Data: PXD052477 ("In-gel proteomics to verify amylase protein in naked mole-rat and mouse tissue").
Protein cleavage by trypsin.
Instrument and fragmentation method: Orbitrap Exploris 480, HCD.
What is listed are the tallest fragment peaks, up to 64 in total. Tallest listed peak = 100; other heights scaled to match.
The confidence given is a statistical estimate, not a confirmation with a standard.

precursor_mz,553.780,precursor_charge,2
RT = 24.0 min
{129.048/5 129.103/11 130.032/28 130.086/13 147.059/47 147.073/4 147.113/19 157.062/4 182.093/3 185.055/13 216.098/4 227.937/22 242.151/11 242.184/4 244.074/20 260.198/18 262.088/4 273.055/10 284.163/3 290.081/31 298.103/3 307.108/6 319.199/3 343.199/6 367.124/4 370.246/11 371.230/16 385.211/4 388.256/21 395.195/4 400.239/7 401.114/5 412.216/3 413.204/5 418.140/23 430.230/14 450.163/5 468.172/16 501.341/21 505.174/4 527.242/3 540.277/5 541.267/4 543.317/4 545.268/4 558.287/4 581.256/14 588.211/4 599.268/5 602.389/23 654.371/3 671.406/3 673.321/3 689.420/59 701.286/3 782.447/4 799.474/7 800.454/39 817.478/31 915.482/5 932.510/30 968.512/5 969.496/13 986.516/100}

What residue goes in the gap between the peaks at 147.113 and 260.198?
The gap equals 113.085 and corresponds to leucine or isoleucine (L/I), which has a residue mass of 113.084.

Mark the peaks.
147.11 y1 +K | 260.20 y2 +I | 388.26 y3 +Q | 501.34 y4 +L | 602.39 y5 +T | 689.42 y6 +S | 817.48 y7 +Q | 932.51 y8 +D | 290.08 b2 +C(pam)D | 418.14 b3 +Q | 505.17 b4 +S | 129.10 y1-H2O | 130.09 y1-NH3 | 370.25 y3-H2O | 371.23 y3-NH3 | 671.41 y6-H2O | 799.47 y7-H2O | 800.45 y7-NH3 | 400.24 y7-H2O^2 | 915.48 y8-NH3 | 401.11 b3-NH3 | 588.21 b5-H2O | 701.29 b6-H2O | 147.06 a1 | 262.09 a2 | 545.27 precursor-NH3^2 | 216.10 int. QS | 242.15 int. LQ | 343.20 int. TLQ | 430.23 int. QSTL

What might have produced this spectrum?
C(pam)DQSTLQIK
How sure: 90%

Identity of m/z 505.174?
m/z: 505.174 | Ion: b4 | Description: the first 4 residues (CDQS), charge 1+